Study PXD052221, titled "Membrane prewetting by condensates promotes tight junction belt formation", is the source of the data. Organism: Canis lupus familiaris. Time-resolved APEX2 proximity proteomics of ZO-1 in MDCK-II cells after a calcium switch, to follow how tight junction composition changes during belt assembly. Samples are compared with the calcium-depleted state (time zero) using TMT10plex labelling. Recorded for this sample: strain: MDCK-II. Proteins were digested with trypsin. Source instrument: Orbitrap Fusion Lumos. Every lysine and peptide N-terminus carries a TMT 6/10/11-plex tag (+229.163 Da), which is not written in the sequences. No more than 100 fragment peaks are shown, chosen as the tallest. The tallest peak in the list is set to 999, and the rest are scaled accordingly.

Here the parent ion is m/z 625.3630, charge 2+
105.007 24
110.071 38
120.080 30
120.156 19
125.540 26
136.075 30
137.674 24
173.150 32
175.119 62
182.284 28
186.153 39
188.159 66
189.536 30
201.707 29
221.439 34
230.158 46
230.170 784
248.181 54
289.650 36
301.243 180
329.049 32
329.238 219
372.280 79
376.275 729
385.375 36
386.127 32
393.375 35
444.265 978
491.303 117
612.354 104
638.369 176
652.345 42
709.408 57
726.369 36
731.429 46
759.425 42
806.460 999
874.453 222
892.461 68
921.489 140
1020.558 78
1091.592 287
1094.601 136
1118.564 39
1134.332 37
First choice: VDPAFDK (0.99)
Modifications: only the fixed ones | Elemental formula: C52[13C]8H94N10[15N]2O16 | Monoisotopic mass: 1248.7120 Da | Error: -0.4 ppm | Backbone bonds with an ion: 6 of 6
Assigned peaks: 120.08: immonium F; 230.17: whole tag; 301.24: a1; 329.24: b1; 376.28: y1; 444.27: b2; 491.30: y2; 612.35: b4; 638.37: y3; 709.41: y4; 731.43: a5; 759.43: b5; 806.46: y5; 874.45: b6; 921.49: y6